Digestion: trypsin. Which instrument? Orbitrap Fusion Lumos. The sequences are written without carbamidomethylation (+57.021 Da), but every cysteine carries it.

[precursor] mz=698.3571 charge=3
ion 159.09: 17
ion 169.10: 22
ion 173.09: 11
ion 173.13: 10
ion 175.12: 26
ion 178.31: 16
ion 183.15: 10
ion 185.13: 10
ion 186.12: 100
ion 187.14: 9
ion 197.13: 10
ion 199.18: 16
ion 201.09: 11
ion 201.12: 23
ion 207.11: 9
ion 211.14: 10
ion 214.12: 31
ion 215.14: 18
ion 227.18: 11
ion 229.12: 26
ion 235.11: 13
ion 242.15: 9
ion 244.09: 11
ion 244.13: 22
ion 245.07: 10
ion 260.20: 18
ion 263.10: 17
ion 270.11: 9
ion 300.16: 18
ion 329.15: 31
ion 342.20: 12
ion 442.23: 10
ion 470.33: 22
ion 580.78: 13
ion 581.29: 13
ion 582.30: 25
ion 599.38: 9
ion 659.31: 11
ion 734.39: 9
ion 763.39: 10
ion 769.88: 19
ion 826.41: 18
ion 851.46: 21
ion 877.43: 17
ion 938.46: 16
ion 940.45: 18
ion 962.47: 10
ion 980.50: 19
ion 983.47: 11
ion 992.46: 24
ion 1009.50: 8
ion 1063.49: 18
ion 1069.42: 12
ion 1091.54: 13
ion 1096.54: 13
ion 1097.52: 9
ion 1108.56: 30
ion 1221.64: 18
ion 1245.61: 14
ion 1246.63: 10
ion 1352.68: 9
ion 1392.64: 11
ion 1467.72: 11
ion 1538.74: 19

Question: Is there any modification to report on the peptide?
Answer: No, none to report.

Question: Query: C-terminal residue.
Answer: Lysine, symbol K.

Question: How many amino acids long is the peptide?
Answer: Residue count: 18.

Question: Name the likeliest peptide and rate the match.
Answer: NVDLLADMIQEHDEPILK (very high)

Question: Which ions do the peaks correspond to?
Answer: 186.12 [a2] | 187.14 [y3++] | 214.12 [b2] | 260.20 [y2] | 300.16 [internal LAD] | 329.15 [b3] | 342.20 [internal DLL] | 442.23 [b4] | 470.33 [y4] | 599.38 [y5] | 769.88 [y13++] | 826.41 [y14++] | 851.46 [y7] | 980.50 [y8] | 1091.54 [y9-NH3] | 1096.54 [b10-NH3] | 1108.56 [y9] | 1221.64 [y10] | 1352.68 [y11] | 1467.72 [y12] | 1538.74 [y13]

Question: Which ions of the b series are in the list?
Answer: b2, b3 and b4.

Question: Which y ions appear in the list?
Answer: y2, y3, y4, y5, y7, y8, y9, y10, y11, y12, y13 and y14.

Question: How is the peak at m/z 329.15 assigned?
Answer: m/z 329.15, ion b3, the first 3 residues (NVD), charge 1+.

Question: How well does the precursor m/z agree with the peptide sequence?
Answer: Theory gives m/z 698.3576; the error is then -0.8 ppm.